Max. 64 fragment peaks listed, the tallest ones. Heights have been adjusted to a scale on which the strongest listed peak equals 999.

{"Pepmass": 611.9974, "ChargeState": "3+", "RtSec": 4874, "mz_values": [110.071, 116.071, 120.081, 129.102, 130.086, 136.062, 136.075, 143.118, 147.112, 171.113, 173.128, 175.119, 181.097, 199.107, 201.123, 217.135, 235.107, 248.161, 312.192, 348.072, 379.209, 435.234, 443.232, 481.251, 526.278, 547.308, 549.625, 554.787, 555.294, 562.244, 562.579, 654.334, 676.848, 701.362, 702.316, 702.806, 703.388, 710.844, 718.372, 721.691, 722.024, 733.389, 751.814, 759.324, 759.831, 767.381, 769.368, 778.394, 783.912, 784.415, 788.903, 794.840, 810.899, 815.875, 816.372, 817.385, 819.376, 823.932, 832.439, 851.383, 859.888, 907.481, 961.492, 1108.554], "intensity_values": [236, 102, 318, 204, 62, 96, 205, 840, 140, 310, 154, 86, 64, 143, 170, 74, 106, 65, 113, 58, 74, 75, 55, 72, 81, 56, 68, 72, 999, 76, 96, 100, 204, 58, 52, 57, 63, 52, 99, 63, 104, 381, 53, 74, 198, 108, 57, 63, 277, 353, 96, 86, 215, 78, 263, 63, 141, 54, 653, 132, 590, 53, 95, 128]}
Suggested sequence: GIPTLMLFKDGNVEATK
Chance of being right: 99%
Modifications: none; Elemental formula: C82H136N20O25S; Calculated mass: 1832.9706 Da; Error: -0.1 ppm; Matched intensity: 60%; Cleavages seen: 10 of 16; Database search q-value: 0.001; Protein match: Thioredoxin (trxA, Q9X2T1); Location: 75-91; Taxon: Pseudomonas aeruginosa
What each peak is:
ion	m/z
y1	147.11
y2	248.16
y5	547.31
y7	718.37
y9	961.49
y9++	481.25
y10	1108.55
y10++	554.79
y12++	676.85
y13++	733.39
y14++	783.91
y15++	832.44
y15+++	555.29
b2	171.11
y1-H2O	129.10
y1-NH3	130.09
y2-NH3++	116.07
y8-NH3	816.37
y15-NH3++	823.93
a2	143.12
internal PT-H2O	181.10
internal PT	199.11
internal IPT	312.19
internal PTLM	443.23
internal PTLMLF	703.39
immonium F	120.08
y14++ iso1	784.42

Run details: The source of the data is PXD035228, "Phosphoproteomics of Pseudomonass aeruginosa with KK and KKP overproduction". Organism(s): Pseudomonas aeruginosa PAO1. Experimental condition: strain: PAO1; genotype: overexpression of pfkA-pfkB-pfpC (KKP) from pHERD20T; treatment: L-arabinose induction; medium: LB with ampicillin. Proteins were digested with trypsin. Instrument = Q Exactive HF; fragmentation = HCD.